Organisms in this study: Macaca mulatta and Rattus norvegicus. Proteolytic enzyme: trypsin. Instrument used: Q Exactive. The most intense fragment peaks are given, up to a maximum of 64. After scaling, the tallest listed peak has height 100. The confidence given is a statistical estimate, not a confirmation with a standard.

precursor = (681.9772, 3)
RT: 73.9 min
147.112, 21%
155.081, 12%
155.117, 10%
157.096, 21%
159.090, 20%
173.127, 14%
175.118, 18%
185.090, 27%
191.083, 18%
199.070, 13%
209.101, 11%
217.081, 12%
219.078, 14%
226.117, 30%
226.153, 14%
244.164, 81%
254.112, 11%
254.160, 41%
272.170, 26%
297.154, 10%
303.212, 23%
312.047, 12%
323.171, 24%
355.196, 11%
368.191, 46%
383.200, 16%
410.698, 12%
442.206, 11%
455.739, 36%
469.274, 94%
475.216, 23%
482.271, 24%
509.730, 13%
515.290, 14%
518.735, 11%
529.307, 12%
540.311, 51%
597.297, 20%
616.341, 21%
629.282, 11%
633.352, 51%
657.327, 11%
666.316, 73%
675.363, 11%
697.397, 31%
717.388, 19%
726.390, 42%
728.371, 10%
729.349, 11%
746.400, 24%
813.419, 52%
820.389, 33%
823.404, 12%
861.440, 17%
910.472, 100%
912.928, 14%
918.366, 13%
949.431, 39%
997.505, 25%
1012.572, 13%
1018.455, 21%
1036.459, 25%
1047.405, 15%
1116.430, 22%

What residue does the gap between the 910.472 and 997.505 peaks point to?
The gap comes to 87.033. The residue that fits is serine (S), residue mass 87.032.

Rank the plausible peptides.
RPEVDS(+79.97)PGESPSWAPQPK (prob. 0.99)

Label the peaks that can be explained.
910.472 = y8 | 469.274 = y4 | 244.164 = y2 | 666.316 = b6-H3PO4 | 813.419 = y7 | 540.311 = y5 | 726.390 = y6 | 254.160 = b2 | 949.431 = b9-H3PO4 | 455.739 = y8 2+ | 820.389 = b8-H3PO4 | 226.117 = internal PQ | 185.090 = internal SP | 1036.459 = b10-H3PO4 | 997.505 = y9 | 482.271 = b4 | 323.171 = internal PQP | 475.216 = b9-H3PO4 2+ | 1116.430 = b10-H2O | 157.096 = internal SP-CO | 147.112 = y1 | 159.090 = imm(W) | 597.297 = b5 | 383.200 = b3 | 1047.405 = b9 | 226.153 = y2-H2O | 918.366 = b8 | 199.070 = internal ES-H2O | 410.698 = b8-H3PO4 2+ | 217.081 = internal ES | 155.081 = internal PG | 518.735 = b10-H3PO4 2+ | 355.196 = y3-NH3 | 442.206 = internal PSWA | 297.154 = internal APQ

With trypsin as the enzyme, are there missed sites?
No site was missed.

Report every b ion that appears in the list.
b2, b3, b4, b5, b8 and b9.

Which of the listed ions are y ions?
y1, y2, y4, y5, y6, y7, y8 and y9.